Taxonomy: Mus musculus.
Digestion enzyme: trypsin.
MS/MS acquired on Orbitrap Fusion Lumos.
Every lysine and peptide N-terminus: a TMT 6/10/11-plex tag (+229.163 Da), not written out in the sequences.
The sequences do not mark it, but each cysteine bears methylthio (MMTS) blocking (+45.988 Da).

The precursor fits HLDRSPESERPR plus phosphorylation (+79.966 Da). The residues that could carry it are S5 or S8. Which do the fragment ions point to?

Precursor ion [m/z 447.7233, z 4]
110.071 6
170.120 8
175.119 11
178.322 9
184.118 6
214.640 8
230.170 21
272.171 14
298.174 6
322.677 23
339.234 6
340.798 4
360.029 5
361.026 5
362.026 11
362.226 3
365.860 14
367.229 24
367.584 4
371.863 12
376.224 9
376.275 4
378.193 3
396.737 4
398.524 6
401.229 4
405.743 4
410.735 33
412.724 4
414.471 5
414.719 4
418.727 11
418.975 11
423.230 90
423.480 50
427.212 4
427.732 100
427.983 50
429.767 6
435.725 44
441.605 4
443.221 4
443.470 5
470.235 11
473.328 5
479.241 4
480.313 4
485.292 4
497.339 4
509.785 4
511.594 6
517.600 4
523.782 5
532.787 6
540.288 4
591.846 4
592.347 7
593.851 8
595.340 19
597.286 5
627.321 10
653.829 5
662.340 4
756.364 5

y5²⁺ at 322.677 and y7²⁺ at 435.725 can be explained by S5 but not by S8. Assigned site S5: HLDRS(ph)PESERPR.

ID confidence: almost certain, 99%
Marked peaks:
  110.071 imm H
  175.119 y1
  184.118 b1²⁺
  214.640 y3²⁺
  230.170 tag ion
  272.171 y2
  298.174 b3²⁺
  322.677 y5²⁺
  339.234 a1
  367.229 b1
  376.224 b4²⁺
  378.193 y6-H2O²⁺
  410.735 b5-H3PO4²⁺
  423.230 precursor-H3PO4⁴⁺
  423.480 precursor-H3PO4⁴⁺+i
  427.212 y7-NH3²⁺
  435.725 y7²⁺
  443.221 precursor-H2O⁴⁺
  443.470 precursor-NH3⁴⁺
  470.235 y8-H3PO4²⁺
  480.313 b2
  523.782 b7-H3PO4²⁺
  540.288 y4-NH3
  595.340 b3
  627.321 y5-NH3
  662.340 y11-H3PO4²⁺
  756.364 y6-NH3